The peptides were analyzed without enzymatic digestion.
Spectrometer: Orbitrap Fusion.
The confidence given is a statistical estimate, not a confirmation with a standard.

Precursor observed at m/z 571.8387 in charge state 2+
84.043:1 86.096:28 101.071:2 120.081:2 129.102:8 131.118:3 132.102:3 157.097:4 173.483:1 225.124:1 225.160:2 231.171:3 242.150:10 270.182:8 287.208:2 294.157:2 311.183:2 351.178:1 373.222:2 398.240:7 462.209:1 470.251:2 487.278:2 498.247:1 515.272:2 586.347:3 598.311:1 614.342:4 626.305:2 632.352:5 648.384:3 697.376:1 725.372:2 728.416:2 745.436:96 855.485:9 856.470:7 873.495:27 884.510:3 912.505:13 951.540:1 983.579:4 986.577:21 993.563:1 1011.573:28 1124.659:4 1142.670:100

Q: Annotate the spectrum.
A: 1142.67 is prec | 745.44 is y7 | 86.10 is imm(L/I) | 1011.57 is b10 | 873.50 is y8 | 986.58 is y9 | 912.51 is b9 | 242.15 is int(IQ) | 270.18 is b3 | 129.10 is a2 | 856.47 is y8-NH3 | 398.24 is b4 | 983.58 is a10 | 614.34 is int(PGRGFV) | 157.10 is b2 | 884.51 is a9 | 231.17 is y2 | 132.10 is y1 | 648.38 is y6 | 101.07 is imm(Q) | 311.18 is int(PGR) | 728.42 is y7-NH3 | 120.08 is imm(F) | 515.27 is int(PGRGF) | 373.22 is y7 2+ | 993.56 is b10-H2O

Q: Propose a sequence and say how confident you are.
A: GVIQPGRGFVL (prob. 99%)

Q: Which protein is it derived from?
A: DNA-directed RNA polymerase II subunit RPB7 (POLR2G, P62487), residues 57 to 67.

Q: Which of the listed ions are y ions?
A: y1, y2, y6, y7, y8 and y9.

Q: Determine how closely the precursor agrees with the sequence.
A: +1.8 ppm, based on a calculated m/z of 571.8377.